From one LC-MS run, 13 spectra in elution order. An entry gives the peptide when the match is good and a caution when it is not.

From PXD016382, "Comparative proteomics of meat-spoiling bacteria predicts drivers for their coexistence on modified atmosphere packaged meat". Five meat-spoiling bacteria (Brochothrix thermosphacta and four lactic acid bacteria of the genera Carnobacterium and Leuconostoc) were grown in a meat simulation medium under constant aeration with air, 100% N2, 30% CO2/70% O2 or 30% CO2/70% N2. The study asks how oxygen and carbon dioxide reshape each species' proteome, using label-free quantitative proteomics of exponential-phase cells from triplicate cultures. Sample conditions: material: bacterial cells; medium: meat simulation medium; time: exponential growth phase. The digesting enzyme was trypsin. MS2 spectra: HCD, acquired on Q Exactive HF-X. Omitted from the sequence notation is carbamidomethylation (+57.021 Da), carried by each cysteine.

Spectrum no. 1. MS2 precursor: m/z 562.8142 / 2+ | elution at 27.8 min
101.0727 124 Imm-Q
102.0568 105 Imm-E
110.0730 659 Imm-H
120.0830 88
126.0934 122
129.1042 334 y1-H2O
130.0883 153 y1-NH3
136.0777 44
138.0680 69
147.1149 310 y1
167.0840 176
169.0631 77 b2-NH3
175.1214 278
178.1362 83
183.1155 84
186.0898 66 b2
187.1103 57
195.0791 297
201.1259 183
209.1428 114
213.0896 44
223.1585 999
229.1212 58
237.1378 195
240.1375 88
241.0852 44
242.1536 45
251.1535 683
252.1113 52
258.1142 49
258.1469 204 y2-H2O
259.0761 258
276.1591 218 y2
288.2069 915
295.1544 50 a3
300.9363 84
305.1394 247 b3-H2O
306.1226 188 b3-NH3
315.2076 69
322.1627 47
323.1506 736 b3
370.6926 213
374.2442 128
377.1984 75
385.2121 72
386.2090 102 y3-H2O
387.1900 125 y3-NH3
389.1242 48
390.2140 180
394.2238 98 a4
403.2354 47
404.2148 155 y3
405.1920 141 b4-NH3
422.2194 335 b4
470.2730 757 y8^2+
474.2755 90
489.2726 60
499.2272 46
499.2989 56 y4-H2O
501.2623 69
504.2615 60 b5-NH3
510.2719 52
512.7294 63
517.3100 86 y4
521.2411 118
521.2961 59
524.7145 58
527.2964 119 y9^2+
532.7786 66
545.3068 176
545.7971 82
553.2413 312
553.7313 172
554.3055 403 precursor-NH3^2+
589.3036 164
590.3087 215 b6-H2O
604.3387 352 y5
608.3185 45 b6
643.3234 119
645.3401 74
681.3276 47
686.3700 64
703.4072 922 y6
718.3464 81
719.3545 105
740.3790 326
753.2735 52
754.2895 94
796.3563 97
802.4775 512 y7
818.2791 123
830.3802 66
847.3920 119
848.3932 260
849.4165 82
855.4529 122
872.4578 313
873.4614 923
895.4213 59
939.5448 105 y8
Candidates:
#1 ANHVVSLQEK, 0.99
PTMs: none; Order taken from the database: none
Apparently also in the isolation window: QM[Oxidation]EEDADIR (2+), giving 175.1214 (y1), 288.2069 (y2), 403.2354 (y3), 474.2755 (y4), 589.3036 (y5), 718.3464 (y6), 847.3920 (y7)

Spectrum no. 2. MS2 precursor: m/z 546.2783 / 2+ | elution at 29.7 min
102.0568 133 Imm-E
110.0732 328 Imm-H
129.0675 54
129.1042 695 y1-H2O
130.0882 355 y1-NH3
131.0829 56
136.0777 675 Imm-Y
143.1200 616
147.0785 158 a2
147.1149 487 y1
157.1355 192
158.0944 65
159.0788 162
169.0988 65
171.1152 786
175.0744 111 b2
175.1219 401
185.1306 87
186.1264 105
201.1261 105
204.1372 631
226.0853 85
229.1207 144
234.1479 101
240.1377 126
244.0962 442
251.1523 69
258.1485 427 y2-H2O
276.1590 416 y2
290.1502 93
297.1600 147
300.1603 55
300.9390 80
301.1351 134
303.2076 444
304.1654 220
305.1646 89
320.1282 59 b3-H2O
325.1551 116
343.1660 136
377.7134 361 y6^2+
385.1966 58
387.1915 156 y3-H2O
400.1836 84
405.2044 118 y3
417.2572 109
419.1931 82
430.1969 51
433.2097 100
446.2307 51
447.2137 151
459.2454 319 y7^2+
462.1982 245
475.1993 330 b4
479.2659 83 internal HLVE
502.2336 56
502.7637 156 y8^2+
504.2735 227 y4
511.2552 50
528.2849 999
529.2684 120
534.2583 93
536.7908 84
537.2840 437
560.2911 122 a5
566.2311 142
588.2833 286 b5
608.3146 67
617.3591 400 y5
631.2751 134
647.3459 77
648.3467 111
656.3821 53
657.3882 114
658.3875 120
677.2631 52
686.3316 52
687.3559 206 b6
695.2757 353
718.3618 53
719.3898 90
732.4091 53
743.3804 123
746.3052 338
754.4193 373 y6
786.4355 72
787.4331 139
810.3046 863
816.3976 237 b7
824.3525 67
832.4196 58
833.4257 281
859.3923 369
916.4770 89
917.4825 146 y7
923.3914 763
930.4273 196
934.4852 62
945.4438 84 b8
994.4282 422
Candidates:
#1 SSYHLVEEK, 0.99
PTMs: none; Order taken from the database: none

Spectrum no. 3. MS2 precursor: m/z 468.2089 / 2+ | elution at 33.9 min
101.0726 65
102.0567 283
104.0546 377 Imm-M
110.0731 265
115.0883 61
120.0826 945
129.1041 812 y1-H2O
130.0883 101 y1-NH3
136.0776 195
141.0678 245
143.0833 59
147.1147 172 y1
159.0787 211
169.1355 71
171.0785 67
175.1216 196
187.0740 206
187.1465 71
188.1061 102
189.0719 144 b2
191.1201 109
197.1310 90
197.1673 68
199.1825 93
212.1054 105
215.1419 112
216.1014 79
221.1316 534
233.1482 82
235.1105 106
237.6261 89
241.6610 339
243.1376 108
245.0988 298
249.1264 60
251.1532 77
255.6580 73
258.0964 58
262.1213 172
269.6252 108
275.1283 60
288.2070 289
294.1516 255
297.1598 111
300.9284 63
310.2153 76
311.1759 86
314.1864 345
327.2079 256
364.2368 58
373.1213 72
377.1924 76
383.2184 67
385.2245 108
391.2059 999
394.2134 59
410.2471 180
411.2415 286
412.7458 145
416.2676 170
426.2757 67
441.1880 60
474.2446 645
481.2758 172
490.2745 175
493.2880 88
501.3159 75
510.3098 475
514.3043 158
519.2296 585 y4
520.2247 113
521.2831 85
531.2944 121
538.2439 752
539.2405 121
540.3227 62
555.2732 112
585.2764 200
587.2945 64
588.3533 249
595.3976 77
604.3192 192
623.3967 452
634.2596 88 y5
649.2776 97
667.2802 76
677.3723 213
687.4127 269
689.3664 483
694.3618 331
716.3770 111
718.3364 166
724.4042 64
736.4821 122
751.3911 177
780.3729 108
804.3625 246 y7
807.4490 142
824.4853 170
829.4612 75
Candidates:
#1 MGLDPCDK, 0.90
PTMs: only the fixed ones; Order taken from the database: P5-D7
Apparently also in the isolation window: KANPVILEPM[Oxidation]M[Oxidation]K (3+), giving 294.1516 (y2), 314.1864 (b3), 411.2415 (b4), 441.1880 (y3), 510.3098 (b5), 538.2439 (y4), 623.3967 (b6), 736.4821 (b7), 780.3729 (y6)

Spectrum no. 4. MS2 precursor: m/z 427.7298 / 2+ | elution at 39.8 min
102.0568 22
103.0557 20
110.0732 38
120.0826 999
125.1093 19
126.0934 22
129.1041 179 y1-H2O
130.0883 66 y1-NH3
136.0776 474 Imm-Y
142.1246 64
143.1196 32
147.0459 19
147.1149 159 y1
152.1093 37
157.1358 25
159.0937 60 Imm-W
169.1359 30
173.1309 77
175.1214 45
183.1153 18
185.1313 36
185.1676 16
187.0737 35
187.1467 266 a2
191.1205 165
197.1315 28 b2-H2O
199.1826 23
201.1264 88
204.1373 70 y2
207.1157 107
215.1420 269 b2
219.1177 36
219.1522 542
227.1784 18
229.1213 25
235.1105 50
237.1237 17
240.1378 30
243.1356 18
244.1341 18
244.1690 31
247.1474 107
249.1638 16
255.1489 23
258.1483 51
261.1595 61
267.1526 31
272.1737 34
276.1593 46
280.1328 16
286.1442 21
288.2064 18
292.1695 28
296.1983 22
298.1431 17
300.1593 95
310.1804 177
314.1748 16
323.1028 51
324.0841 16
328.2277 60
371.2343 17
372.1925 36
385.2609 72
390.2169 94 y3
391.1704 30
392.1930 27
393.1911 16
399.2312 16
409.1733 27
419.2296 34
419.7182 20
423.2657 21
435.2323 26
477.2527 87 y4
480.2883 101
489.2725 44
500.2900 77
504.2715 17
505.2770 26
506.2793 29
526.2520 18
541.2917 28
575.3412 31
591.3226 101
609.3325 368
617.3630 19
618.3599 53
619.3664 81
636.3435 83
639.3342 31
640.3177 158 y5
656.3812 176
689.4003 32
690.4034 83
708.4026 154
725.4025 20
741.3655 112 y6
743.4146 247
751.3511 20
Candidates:
#1 LTYSWGK, 0.99
PTMs: none; Order taken from the database: none
Apparently also in the isolation window: FVEGLYK (2+), giving 247.1474 (b2), 310.1804 (y2), 423.2657 (y3), 480.2883 (y4), 609.3325 (y5), 708.4026 (y6)

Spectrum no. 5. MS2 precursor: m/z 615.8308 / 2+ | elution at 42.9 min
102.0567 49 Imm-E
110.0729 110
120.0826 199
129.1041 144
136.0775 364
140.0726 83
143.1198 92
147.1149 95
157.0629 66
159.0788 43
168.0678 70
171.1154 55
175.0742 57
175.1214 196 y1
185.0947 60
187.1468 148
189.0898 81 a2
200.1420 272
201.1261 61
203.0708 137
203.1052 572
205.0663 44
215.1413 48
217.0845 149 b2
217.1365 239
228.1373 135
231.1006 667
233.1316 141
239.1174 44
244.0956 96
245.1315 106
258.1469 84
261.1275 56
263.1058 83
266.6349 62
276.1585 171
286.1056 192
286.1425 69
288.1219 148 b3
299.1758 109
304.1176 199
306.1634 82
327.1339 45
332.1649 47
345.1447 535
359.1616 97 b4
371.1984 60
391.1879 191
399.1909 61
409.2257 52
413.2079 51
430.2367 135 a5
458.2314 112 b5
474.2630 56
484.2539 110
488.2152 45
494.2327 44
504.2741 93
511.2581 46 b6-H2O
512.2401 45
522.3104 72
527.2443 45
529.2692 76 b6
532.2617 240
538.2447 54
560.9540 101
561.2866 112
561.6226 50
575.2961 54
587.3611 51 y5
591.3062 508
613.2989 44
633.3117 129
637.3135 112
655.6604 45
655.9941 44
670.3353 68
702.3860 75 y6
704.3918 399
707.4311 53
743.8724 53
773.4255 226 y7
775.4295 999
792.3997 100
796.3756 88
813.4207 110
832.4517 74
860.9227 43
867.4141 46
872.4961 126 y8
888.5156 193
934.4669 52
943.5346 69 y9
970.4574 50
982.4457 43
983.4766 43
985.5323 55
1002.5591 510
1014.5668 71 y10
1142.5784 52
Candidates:
#1 SEAAVADEVLAR, 0.90
PTMs: none; Order taken from the database: S1-E2, E8-A11

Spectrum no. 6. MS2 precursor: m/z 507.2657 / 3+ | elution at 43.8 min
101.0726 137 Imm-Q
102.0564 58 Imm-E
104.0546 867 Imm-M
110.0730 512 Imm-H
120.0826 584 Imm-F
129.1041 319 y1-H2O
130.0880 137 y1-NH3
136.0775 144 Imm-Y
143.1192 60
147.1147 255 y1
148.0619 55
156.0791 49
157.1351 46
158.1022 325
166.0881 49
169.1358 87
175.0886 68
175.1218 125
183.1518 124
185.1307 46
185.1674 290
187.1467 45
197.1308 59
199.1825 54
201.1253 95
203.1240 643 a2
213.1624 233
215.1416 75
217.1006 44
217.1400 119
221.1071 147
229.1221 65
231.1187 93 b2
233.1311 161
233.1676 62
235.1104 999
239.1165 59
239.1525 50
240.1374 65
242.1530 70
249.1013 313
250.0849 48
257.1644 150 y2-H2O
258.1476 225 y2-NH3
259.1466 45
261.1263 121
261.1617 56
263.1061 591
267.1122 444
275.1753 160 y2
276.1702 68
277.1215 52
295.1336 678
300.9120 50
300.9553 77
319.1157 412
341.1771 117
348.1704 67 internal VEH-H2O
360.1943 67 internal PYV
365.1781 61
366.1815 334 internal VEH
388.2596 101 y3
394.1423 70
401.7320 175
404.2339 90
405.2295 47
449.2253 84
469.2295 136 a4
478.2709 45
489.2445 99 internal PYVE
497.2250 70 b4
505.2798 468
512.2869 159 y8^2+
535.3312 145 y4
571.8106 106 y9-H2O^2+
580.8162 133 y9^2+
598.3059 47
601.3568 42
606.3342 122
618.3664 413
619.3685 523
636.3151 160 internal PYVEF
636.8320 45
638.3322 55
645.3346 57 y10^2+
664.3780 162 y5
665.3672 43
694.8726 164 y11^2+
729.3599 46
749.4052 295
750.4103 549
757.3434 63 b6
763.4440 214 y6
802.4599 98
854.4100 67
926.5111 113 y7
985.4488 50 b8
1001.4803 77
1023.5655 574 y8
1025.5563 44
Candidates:
#1 MVEHPYVEFIQK, 0.99
PTMs: none; Order taken from the database: none

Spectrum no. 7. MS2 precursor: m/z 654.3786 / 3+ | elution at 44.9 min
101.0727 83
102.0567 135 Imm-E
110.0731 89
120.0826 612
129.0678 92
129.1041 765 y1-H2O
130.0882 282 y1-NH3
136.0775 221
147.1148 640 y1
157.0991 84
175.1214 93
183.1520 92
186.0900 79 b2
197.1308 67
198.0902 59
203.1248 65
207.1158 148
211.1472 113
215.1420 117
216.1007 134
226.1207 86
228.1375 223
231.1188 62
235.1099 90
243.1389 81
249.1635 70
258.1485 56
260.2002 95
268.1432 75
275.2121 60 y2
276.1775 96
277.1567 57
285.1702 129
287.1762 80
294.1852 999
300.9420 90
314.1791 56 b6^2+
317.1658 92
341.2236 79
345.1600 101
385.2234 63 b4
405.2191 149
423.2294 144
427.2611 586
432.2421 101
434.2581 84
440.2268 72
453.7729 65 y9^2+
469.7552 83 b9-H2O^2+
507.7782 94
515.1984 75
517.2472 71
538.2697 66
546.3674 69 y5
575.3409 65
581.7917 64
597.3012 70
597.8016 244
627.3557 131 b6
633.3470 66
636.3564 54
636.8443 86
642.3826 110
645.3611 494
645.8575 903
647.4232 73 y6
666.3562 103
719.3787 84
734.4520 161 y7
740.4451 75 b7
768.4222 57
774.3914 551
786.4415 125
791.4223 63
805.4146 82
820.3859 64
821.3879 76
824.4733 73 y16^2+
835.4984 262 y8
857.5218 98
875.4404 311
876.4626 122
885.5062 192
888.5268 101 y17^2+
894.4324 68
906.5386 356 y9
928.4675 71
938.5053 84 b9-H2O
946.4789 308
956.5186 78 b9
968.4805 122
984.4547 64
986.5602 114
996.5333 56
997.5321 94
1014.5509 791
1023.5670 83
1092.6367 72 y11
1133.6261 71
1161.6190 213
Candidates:
#1 ANKAELIESVATSTGLTKK, 0.99
PTMs: none; Order taken from the database: A1-N2, E5-L6, G15-T17
Apparently also in the isolation window: QRFPIGSVEFK (2+), giving 285.1702 (b2), 294.1852 (y2), 423.2294 (y3), 432.2421 (b3), 642.3826 (b5), 666.3562 (y6), 786.4415 (b7), 885.5062 (b8), 1014.5509 (b9), 1023.5670 (y9), 1161.6190 (b10)

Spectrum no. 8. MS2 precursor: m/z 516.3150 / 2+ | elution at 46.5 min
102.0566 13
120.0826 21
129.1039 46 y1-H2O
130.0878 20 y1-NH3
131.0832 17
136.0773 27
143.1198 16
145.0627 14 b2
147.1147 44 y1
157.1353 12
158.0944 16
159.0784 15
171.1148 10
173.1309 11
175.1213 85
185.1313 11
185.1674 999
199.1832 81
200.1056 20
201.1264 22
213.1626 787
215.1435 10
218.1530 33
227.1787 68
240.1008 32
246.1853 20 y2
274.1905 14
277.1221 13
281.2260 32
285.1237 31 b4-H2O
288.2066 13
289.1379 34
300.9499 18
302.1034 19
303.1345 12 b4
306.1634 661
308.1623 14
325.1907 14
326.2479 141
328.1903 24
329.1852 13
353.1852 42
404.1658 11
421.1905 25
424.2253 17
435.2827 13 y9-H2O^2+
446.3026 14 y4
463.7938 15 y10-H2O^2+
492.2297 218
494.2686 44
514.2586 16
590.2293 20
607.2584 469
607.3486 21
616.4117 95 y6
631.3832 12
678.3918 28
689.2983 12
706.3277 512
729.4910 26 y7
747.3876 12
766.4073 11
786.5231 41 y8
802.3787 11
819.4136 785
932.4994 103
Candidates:
#1 SGTGIGLSIVK, 0.90
PTMs: none; Order taken from the database: S1-G2, G6-L7, S8-I9
Apparently also in the isolation window: VLLVDADMR (2+), giving 175.1213 (y1), 213.1626 (b2), 306.1634 (y2), 326.2479 (b3), 421.1905 (y3), 492.2297 (y4), 607.2584 (y5), 706.3277 (y6), 819.4136 (y7), 932.4994 (y8)

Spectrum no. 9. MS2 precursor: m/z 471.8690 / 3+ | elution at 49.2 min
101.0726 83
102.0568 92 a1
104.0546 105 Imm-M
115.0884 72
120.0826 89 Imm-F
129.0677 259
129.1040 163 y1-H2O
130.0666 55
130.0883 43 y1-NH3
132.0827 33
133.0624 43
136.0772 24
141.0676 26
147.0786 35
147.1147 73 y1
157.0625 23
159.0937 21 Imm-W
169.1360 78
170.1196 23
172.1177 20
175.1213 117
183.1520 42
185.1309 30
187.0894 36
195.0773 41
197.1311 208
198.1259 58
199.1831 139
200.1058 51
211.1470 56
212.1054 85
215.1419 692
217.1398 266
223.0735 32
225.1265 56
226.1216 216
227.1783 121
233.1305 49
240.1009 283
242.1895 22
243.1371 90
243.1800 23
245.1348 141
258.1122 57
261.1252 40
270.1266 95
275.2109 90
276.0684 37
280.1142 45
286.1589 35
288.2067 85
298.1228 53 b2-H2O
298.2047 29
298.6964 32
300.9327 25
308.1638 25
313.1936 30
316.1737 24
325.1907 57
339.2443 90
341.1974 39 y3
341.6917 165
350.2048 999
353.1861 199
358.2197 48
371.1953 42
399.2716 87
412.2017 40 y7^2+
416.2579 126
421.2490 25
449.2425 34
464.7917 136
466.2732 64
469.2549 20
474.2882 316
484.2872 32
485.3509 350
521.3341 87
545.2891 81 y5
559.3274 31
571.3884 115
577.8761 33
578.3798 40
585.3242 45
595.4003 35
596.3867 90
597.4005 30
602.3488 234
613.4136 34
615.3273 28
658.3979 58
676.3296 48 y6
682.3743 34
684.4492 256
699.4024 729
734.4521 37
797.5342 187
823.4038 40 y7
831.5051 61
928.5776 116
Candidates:
#1 EWDCFMGFHGK, 0.90
PTMs: only the fixed ones; Order taken from the database: E1-C4, G7-F8, H9-G10

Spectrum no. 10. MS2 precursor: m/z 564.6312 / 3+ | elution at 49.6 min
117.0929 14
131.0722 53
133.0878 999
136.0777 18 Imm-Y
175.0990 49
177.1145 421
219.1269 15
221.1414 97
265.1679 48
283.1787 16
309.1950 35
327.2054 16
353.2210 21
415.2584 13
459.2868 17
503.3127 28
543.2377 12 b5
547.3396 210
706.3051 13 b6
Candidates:
#1 NHAGYYPNASMILLK, 0.60

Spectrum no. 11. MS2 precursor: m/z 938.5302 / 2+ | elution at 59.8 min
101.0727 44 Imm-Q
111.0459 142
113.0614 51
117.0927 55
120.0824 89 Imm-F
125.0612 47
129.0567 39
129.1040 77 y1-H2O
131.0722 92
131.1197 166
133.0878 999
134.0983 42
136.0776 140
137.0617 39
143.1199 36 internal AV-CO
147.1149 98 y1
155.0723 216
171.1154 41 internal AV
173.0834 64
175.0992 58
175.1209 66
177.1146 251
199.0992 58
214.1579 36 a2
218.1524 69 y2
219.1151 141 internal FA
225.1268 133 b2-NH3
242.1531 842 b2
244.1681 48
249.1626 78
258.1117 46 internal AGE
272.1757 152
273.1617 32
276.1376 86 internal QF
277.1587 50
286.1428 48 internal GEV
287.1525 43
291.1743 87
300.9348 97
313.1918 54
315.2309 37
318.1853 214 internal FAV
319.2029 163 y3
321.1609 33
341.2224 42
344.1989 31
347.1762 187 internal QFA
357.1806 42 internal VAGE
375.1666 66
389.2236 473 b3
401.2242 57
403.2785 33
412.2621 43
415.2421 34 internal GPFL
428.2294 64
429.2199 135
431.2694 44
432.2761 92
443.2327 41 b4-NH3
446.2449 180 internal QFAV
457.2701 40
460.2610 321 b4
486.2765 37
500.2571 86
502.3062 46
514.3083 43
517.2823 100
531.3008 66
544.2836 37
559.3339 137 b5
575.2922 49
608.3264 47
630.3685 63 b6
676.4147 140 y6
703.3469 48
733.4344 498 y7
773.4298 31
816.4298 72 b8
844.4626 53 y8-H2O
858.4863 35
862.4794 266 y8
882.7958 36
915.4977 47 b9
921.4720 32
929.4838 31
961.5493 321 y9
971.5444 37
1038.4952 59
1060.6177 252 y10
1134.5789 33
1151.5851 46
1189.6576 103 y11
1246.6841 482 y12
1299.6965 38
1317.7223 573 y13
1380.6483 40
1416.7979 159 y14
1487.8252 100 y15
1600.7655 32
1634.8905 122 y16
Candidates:
#1 IQFAVAGEVVEGPFLTAK, 0.99
PTMs: none; Order taken from the database: I1-Q2, P13-L15

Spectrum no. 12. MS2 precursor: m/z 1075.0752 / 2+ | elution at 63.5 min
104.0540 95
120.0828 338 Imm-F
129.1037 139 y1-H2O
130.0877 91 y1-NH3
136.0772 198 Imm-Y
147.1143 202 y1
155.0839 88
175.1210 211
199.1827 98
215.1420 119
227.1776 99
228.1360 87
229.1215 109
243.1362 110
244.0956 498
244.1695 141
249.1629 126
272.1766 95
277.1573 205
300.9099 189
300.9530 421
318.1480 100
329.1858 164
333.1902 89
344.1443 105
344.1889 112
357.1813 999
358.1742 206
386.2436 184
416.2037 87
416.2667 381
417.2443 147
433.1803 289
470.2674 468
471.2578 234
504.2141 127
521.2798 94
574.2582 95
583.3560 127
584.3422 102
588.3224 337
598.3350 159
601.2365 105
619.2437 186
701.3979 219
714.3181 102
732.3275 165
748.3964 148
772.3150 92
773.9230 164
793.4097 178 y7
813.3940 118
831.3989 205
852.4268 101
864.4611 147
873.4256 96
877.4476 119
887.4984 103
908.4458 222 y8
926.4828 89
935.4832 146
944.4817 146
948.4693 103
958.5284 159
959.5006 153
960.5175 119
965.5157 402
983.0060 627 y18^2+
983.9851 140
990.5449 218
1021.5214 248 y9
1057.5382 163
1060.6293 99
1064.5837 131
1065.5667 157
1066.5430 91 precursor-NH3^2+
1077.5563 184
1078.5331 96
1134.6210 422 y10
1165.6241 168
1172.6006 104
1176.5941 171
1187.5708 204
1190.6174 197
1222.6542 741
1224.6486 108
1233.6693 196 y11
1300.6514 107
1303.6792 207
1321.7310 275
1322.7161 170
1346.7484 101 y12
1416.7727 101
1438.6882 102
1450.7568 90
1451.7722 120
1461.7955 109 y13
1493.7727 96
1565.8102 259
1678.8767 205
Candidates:
#1 IAPGYDADLVLLDGEFDVVK, 0.90
PTMs: none; Order taken from the database: I1-A2, P3-A7, G14-V19
Apparently also in the isolation window: NELLIDEVGTVTYIGDGIAR (2+), giving 175.1210 (y1), 244.0956 (b2), 357.1813 (b3), 416.2667 (y4), 470.2674 (b4), 701.3979 (y7), 864.4611 (y8), 965.5157 (y9), 1064.5837 (y10), 1165.6241 (y11), 1222.6542 (y12), 1450.7568 (y14), 1678.8767 (y16)

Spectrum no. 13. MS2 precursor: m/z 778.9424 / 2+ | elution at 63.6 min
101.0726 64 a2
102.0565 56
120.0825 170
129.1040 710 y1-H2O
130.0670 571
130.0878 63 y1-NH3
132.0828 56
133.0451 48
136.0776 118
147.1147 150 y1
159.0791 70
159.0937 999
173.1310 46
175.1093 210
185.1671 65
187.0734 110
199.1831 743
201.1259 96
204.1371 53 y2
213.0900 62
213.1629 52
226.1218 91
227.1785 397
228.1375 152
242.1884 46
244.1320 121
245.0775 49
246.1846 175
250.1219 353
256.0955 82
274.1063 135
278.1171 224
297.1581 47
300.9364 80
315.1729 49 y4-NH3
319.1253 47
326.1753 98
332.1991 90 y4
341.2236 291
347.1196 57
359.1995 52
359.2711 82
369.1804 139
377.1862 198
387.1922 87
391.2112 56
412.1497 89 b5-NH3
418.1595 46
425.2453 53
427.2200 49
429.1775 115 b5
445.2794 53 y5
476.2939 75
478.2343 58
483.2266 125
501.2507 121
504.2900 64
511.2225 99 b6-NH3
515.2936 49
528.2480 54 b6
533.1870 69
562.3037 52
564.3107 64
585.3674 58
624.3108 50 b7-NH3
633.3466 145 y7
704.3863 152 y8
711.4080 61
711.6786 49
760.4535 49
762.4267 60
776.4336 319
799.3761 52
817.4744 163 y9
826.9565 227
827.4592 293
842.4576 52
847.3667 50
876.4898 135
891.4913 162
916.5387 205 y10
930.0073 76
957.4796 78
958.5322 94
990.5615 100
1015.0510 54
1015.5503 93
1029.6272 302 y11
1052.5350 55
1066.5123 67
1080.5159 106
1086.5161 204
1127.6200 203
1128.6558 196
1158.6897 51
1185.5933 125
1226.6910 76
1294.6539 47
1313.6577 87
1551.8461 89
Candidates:
#1 GADNAVIVLAGMIGAGK, 0.90
PTMs: none; Order taken from the database: G1-A5, G11-M12, G14-A15
Apparently also in the isolation window: GESLKPVMDEVQCWADKWVG (3+), giving 175.1093 (y2), 187.0734 (b2), 274.1063 (b3), 387.1922 (b4), 711.4080 (b7), 842.4576 (b8), 957.4796 (b9), 1185.5933 (b11), 1313.6577 (b12)